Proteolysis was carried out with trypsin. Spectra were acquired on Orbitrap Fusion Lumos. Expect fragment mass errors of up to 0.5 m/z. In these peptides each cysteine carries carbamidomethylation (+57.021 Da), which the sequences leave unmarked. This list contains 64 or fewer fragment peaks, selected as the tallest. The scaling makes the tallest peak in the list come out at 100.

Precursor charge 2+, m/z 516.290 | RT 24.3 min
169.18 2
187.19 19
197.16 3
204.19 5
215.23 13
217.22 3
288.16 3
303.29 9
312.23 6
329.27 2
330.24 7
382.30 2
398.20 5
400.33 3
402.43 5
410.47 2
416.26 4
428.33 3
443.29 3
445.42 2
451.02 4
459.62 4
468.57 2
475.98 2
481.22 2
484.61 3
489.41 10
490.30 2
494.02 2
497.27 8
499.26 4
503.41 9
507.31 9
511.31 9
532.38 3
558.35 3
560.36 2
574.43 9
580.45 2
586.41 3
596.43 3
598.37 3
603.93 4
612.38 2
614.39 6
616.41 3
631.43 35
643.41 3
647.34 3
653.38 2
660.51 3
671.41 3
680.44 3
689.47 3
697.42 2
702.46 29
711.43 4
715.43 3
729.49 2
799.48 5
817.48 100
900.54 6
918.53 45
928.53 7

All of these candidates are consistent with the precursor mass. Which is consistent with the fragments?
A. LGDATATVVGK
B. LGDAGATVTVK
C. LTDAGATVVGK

Choose C, LTDAGATVVGK. Totals of matched b and y ions: 9 for A, 3 for B and 14 for C.

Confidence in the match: almost certain
Peak assignments: a2 or y2-NH3 (187.19), b2-H2O (197.16), y2 (204.19), b2 (215.23), y3 (303.29), b3-H2O (312.23), b3 (330.24), y4 (402.43), y5 (503.41), p-H2O^2 (507.31), b6-H2O (511.31), y6 (574.43), b7-H2O (612.38), y7-NH3 (614.39), y7 (631.43), y8 (702.46), b8-H2O (711.43), b8 (729.49), y9-H2O (799.48), y9 (817.48), y10-H2O (900.54), y10 (918.53)